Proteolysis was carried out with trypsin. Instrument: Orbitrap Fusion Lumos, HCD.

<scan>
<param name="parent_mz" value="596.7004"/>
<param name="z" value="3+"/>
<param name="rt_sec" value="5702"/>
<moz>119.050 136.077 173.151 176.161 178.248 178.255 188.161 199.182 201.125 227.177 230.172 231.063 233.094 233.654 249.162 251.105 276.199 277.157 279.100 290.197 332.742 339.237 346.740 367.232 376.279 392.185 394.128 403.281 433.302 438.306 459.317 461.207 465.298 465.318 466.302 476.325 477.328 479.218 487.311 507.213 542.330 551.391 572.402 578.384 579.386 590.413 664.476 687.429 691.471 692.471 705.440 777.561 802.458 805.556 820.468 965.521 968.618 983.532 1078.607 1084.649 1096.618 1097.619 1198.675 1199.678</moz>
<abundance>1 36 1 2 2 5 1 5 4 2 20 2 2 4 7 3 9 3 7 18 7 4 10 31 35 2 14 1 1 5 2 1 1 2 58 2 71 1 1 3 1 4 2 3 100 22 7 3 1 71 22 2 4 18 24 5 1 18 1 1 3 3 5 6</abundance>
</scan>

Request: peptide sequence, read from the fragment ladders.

Precursor neutral mass is 1787.079 Da (m/z 596.7004, charge state 3+).

For the y series, read from the C-terminus and start from water plus a proton (19.018):
y1 376.279: +357.261 = K(+229.16)
y2 477.328: +101.049 = T
y3 590.413: +113.085 = L/I
y4 705.440: +115.027 = D
y5 820.468: +115.028 = D
y6 983.532: +163.064 = Y
y7 1096.618: +113.086 = L/I
Intact peptide (MH+) less the final y ion: 691.47 = unidentified residues

The b series is read from the N-terminus and starts from a proton (1.007):
b1 367.232: +366.225 = H with the terminal +229.16
b2 466.302: +99.070 = V
b3 579.386: +113.084 = L/I
b4 692.471: +113.085 = L/I
b5 805.556: +113.085 = L/I
b6 968.618: +163.062 = Y
b8 1198.675: +230.057 = tentatively D + D
Between the last b ion and the whole peptide (MH+ - H2O): 571.40 = unidentified residues

We match the spectrum to [TMT6plex]-HVLIIYDDLTK[TMT6plex], calculated mass 1787.060 Da. Telling L from I takes more than these masses.

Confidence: 0.99
Fragment annotation: y(1) (376.279) | y(2) (477.328) | y(3) (590.413) | y(4) (705.440) | y(5) (820.468) | y(6) (983.532) | y(7) (1096.618) | b(1) (367.232) | b(2) (466.302) | b(2)++ (233.654) | b(3) (579.386) | b(3)++ (290.197) | b(4) (692.471) | b(4)++ (346.740) | b(5) (805.556) | b(5)++ (403.281) | b(6) (968.618) | b(7)++ (542.330) | b(8) (1198.675) | y(2)-H2O (459.317) | y(3)-H2O (572.402) | y(4)-H2O (687.429) | y(5)-H2O (802.458) | y(6)-H2O (965.521) | y(7)-H2O (1078.607) | a(1) (339.237) | a(2) (438.306) | a(3) (551.391) | a(4) (664.476) | a(5) (777.561) | int LI-CO (199.182) | int LI (227.177) | int DD (231.063) | int IY-CO (249.162) | int YD-CO (251.105) | int IY (277.157) | int YD (279.100) | int IYD (392.185) | int YDD (394.128) | int IYDD (507.213) | immonium Y (136.077) | cleaved tag (230.172) | y(7) isotope (1097.619) | b(8) isotope (1199.678)